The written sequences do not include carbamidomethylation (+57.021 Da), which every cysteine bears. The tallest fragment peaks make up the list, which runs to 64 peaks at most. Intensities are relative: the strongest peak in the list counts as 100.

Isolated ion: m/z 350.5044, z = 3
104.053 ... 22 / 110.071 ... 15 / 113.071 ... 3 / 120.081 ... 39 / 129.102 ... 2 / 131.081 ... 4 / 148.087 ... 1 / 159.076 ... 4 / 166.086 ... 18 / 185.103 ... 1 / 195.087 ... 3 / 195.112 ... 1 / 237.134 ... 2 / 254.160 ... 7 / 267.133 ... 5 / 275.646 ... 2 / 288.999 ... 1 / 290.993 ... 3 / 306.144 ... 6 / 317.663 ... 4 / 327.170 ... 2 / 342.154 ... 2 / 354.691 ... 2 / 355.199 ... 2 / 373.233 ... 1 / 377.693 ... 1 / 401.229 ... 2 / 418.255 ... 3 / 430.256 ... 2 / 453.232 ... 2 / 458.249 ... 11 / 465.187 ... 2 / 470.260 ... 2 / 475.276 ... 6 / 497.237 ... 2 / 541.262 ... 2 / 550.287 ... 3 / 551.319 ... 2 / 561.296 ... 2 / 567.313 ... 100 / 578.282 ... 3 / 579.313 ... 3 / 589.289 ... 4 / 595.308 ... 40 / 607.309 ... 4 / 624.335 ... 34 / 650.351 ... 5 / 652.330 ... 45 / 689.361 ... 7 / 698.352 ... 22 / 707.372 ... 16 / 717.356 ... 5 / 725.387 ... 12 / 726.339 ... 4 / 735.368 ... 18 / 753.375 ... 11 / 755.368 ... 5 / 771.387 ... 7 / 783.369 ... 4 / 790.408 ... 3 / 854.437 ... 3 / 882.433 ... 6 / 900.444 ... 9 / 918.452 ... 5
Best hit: MPRFGHGTF, probability 99%
Modified residues: none | Theoretical neutral mass: 1048.4913 Da | Matched intensity: 40% | Cleavages seen: 4 of 8 | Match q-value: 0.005 | From protein: Haloacid dehalogenase-like hydrolase domain-containing 5 (HDHD5, Q9BXW7)
Marked peaks: 652.330 [int. PRFGHG]; 595.308 [int. PRFGH]; 120.081 [F immonium]; 104.053 [M immonium]; 166.086 [y1]; 110.071 [H immonium]; 458.249 [int. PRFG]; 900.444 [y8-H2O]; 306.144 [y3-H2O]; 267.133 [y2]; 918.452 [y8]; 589.289 [b5]; 783.369 [b7]; 342.154 [int. FGH]; 401.229 [int. PRF]; 561.296 [a5]

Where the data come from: Conditions of this sample: organism: Homo sapiens infected with Mycobacterium bovis BCG; strain: THP-1; material: macrophage-like cells (PMA-differentiated); treatment: infection with BCG-GFP; extract: HLA class I-bound peptides (W6/32 immunoprecipitation); fraction: pooled even HPLC fractions. Protease digestion: not performed. Data acquired on Orbitrap Fusion Lumos.